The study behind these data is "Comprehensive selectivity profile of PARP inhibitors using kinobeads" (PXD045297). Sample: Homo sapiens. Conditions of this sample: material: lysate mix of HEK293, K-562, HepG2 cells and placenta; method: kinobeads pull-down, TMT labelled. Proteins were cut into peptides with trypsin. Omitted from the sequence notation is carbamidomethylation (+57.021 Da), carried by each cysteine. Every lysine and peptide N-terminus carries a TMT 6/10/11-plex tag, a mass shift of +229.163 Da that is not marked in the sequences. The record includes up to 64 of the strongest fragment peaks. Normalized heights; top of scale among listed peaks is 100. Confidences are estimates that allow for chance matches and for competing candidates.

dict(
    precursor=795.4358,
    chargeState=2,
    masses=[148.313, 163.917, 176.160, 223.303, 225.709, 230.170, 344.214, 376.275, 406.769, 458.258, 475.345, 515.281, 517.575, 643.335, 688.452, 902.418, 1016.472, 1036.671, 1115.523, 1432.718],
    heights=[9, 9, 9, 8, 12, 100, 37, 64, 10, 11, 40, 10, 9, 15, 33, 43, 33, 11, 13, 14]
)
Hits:
#1 NNGQSGDNVVK (0.99)
PTMs: only the fixed ones
Chemical formula: C60[13C]8H114N18[15N]2O23
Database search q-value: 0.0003
Protein's organism: Homo sapiens
Observed mass: 1588.857 Da
Assigned peaks: 230.170 -> whole tag, 376.275 -> y1, 902.418 -> b7, 475.345 -> y2, 344.214 -> b1, 1016.472 -> b8, 688.452 -> y4, 643.335 -> b4, 1115.523 -> b9, 458.258 -> b2, 515.281 -> b3